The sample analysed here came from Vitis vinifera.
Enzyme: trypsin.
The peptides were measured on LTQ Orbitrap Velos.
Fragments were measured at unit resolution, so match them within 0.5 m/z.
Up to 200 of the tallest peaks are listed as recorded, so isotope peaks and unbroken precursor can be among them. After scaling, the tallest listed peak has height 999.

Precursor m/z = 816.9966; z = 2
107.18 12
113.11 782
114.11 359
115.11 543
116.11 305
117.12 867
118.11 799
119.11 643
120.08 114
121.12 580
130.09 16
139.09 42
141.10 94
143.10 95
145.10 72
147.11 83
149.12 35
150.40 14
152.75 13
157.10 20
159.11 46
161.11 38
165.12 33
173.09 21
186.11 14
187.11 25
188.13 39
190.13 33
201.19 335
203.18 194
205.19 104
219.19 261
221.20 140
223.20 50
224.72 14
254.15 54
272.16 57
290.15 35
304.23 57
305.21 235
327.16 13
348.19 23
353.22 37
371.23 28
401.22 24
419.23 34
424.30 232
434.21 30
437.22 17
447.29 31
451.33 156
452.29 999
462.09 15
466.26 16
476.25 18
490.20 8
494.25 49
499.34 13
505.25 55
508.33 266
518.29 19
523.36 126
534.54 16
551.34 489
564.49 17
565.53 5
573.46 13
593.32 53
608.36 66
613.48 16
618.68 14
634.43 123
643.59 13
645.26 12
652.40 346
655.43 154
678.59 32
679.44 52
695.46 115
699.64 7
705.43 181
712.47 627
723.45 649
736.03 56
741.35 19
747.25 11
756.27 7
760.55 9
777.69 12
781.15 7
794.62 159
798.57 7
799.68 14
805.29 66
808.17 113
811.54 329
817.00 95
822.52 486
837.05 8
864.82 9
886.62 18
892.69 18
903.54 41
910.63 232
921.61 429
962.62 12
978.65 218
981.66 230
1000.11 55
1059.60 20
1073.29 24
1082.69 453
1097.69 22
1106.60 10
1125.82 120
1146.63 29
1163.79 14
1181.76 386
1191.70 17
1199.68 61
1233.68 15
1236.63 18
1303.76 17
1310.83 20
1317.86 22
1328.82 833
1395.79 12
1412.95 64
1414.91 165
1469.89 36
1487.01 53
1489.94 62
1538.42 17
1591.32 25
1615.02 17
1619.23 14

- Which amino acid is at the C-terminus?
  Lysine, K.

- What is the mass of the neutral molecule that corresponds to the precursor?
  With 1.00728 as the proton mass, (m/z − 1.00728) × 2 = 1631.979 Da.

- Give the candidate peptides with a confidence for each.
  1. (itraq8)-FVTAVVGFGK(itraq8) | high

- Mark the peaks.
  {"424.30": "a1", "451.33": "y1", "452.29": "b1", "508.33": "y2", "523.36": "a2", "551.34": "b2", "634.43": "b3-18", "652.40": "b3", "655.43": "y3", "695.46": "a4 or y4-17", "705.43": "b4-18", "712.47": "y4", "723.45": "b4", "794.62": "a5 or y5-17", "808.17": "parent-18(2+)", "811.54": "y5", "822.52": "b5", "903.54": "b6-18", "910.63": "y6", "921.61": "b6", "978.65": "b7", "981.66": "y7", "1082.69": "y8", "1097.69": "a8", "1125.82": "b8", "1181.76": "y9"}